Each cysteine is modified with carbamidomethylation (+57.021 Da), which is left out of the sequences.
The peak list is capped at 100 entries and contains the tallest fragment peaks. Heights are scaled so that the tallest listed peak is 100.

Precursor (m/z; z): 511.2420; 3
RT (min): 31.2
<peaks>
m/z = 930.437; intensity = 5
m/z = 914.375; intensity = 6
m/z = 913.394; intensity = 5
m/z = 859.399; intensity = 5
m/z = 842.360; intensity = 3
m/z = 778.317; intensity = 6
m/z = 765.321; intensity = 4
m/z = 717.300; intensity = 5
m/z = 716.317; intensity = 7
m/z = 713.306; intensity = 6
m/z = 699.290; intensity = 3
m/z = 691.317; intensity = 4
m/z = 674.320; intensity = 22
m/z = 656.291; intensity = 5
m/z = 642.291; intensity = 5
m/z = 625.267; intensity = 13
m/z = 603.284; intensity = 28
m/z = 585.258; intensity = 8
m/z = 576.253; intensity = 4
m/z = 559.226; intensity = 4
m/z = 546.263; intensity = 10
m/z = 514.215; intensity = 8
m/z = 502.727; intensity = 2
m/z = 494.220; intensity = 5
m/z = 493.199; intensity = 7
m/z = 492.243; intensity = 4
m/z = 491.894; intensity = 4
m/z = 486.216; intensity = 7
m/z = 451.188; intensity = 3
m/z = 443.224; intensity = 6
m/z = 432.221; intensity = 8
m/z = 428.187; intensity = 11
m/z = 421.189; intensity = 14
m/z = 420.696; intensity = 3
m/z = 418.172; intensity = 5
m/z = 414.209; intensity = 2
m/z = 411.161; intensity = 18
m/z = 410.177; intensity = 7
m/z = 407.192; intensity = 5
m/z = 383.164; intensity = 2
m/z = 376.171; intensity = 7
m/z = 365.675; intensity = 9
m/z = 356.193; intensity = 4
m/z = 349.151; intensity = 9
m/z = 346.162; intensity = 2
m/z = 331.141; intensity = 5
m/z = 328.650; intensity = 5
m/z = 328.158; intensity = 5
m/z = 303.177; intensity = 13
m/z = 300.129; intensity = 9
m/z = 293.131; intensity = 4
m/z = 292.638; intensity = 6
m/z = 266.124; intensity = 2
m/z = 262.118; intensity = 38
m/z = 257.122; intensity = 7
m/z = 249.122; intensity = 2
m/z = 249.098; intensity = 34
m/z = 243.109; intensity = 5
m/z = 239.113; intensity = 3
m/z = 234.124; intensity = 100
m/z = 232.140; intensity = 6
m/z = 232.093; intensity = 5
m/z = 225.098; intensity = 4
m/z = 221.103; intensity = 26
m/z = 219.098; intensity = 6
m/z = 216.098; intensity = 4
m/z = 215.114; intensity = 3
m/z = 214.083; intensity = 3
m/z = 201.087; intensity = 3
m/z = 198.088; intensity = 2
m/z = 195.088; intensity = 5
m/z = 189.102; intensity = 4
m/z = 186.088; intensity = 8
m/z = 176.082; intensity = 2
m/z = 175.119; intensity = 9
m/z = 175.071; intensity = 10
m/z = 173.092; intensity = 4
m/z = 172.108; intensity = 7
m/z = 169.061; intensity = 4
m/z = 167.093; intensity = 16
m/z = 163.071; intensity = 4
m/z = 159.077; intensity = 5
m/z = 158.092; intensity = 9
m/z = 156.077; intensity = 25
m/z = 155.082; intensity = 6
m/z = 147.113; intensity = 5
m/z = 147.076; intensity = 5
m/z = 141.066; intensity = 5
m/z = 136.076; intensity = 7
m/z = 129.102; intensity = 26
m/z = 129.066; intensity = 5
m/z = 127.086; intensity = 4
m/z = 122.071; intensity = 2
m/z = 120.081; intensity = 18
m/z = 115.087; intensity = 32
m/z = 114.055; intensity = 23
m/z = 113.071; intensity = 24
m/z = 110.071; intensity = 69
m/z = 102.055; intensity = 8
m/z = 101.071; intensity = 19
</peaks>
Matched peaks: y1 +R at 175.119 | y2 +G at 232.140 | y3 +A at 303.177 | y4 +E at 432.221 | y5 +N at 546.263 | y6 +G at 603.284 | y7 +A at 674.320 | y9 +GQ at 859.399 | y10 +A at 930.437 | b2 +QG at 186.088 | b3 +A at 257.122 | b5 2+ +HH at 266.124 | b8 2+ +AAG at 365.675 | y2-NH3 at 215.114 | y4-H2O at 414.209 | y9-NH3 at 842.360 | y11-H2O 2+ at 492.243 | b2-NH3 at 169.061 | b3-H2O at 239.113 | b4-H2O at 376.171 | b5-NH3 at 514.215 | b6-NH3 at 585.258 | b6-H2O 2+ at 292.638 | b6-NH3 2+ at 293.131 | b7-NH3 at 656.291 | b7-H2O 2+ at 328.158 | b7-NH3 2+ at 328.650 | b8-NH3 at 713.306 | b9-H2O 2+ at 420.696 | b9-NH3 2+ at 421.189 | a1 at 101.071 | a2 at 158.092 | AGN internal at 243.109 | AHH internal at 346.162 | imm E at 102.055 | imm H at 110.071
Sequences that fit:
1) QGAHHAAGQAGNEAGR (99%)
Formula: C60H94N26O22
Monoisotopic mass: 1530.7036 Da
Precursor error: +0.4 ppm
Matched intensity: 34%
Protein: Suprabasin (SBSN, Q6UWP8)
Species: Homo sapiens
Specificity: one end was not made by the enzyme
Order not fixed by the main ion series: Q1-G2

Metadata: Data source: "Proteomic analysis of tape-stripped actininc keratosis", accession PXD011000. In terms of species, the sample is from Homo sapiens. Tape-stripped stratum corneum; RapiGest extraction with sonication and heating, TCEP reduction, iodoacetamide alkylation, trypsin digestion, Oasis HLB desalting; label-free LC-MS/MS on Q Exactive. The sample: material: skin stratum corneum (tape strip); clinical group: normal skin. The proteins underwent trypsin digestion. Peptides were fragmented with HCD and the spectra were recorded on Q Exactive.